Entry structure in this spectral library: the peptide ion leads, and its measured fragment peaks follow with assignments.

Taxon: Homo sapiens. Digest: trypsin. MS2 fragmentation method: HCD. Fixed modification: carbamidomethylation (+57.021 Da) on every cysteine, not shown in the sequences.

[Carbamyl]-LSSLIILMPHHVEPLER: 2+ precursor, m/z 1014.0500
120.08 29
122.67 2
129.10 15 a1
130.09 4
136.08 18
138.14 2
141.10 3
143.12 2
147.11 6
153.07 2
155.08 4
157.06 2
157.10 3 b1
158.09 2 y1-NH3
169.10 4
169.13 2
171.11 4
173.13 4 int SL-CO
175.12 18 y1
181.10 3
183.11 2 int SL-H2O
183.15 3 int PL-CO
185.17 4
199.11 4
199.18 13 int LI-CO
201.12 6 int SL
211.14 3 int PL
211.25 2
212.10 5
226.12 6 b2-H2O
227.17 12 int LI
228.13 4
230.11 4
233.17 4
235.12 3 int PH
242.15 4
243.13 2 int LE
244.13 4 b2
258.14 3
283.14 3
288.20 4
295.14 12
297.15 3
305.12 3
313.15 26 b3-H2O
325.19 4
331.16 6 b3
383.23 4
426.23 40 b4-H2O
444.24 38 b4
505.72 3
508.76 6 y8++
514.30 17 y4
525.28 4
549.68 3
557.33 49 b5
558.32 4
604.27 3
643.34 14 y5
653.32 4
659.33 5
670.41 29 b6
679.36 5 y11++
736.39 5
742.41 7 y6
783.50 5 b7
797.39 5
879.46 15 y7
893.45 17
936.02 4 y16++
957.48 4
971.46 4
981.51 4
992.54 17
1004.49 6
1005.54 14 parent-NH3++
1113.57 100 y9
1244.61 31 y10
1277.61 5
1357.70 40 y11
1358.69 11
1378.62 5
1470.78 29 y12
Match confidence: near certain, 99%